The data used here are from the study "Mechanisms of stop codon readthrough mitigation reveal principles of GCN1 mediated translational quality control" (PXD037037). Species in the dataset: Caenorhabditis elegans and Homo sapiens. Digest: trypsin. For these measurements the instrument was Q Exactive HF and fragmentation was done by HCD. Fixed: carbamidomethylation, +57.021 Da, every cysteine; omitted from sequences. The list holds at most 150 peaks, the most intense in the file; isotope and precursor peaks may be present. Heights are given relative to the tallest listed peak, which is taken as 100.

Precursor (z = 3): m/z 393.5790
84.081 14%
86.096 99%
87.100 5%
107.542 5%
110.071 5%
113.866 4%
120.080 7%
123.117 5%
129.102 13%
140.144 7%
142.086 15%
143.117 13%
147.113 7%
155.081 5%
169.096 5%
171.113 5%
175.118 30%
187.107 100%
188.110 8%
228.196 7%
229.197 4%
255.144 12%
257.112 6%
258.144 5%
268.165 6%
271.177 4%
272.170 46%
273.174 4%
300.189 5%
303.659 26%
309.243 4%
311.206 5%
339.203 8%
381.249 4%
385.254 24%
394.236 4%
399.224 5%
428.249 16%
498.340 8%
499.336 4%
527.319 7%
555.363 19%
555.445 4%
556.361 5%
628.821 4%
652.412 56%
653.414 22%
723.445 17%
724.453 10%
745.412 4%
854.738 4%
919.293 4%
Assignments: 84.081 imm K-NH3 | 86.096 imm L/I | 87.100 imm L/I iso1 | 143.117 int GI-CO | 155.081 int PG | 169.096 int AP | 171.113 int GI | 175.118 y_1 | 255.144 y_2-NH3 | 268.165 int PGI | 272.170 y_2 | 273.174 y_2 iso1 | 300.189 a_3 | 339.203 int APGI | 381.249 int PGII | 385.254 y_3 | 428.249 int EVKA | 498.340 y_4 | 527.319 b_5 | 555.363 y_5 | 556.361 y_5 iso1 | 652.412 y_6 | 653.414 y_6 iso1 | 723.445 y_7 | 724.453 y_7 iso1
Possible sequences:
* VEVKAPGIIPR	near certain, 99%
Modifications: none; Error: -2.6 ppm; Share of listed intensity explained: 62%; Cleavages seen: 7 of 10; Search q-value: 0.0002; Protein match: ATP synthase subunit alpha, mitochondrial (atp-1, Q9XXK1); Residues: 157-167; Taxon: Caenorhabditis elegans